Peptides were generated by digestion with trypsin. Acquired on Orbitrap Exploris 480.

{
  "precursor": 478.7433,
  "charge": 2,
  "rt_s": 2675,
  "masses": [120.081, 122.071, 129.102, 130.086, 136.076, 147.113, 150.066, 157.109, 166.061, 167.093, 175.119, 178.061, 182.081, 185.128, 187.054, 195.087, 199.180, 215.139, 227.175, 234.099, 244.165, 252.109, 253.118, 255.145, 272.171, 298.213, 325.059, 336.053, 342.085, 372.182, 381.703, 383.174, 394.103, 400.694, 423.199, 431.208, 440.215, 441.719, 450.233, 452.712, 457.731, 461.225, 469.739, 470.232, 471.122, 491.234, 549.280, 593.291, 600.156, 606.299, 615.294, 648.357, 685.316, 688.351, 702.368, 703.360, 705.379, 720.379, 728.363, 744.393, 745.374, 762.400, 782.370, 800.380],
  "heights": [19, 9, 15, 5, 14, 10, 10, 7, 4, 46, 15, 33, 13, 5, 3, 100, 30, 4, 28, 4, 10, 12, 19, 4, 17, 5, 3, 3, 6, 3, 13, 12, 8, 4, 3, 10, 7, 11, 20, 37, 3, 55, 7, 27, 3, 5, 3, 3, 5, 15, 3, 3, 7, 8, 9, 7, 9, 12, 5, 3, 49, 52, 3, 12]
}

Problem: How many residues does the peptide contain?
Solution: Its length is 9 residues.

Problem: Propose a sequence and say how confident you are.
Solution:
1. GHGGGYRPR (prob. 0.99)

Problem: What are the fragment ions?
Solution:
- 136.076: imm. Y
- 157.109: y1-H2O
- 167.093: a2
- 175.119: y1
- 195.087: b2
- 234.099: b3-H2O
- 252.109: b3
- 255.145: y2-NH3
- 272.171: y2
- 381.703: y7 2+
- 383.174: b8-NH3 2+
- 441.719: y8-NH3 2+
- 450.233: y8 2+
- 469.739: p-H2O 2+
- 470.232: p-NH3 2+
- 648.357: y5
- 685.316: b7
- 688.351: y6-NH3
- 705.379: y6
- 745.374: y7-NH3
- 762.400: y7
- 782.370: b8

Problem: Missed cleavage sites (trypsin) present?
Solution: None were missed.

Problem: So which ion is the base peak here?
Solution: At m/z 195.087: b2, corresponding to the first 2 residues (GH), charge 1+.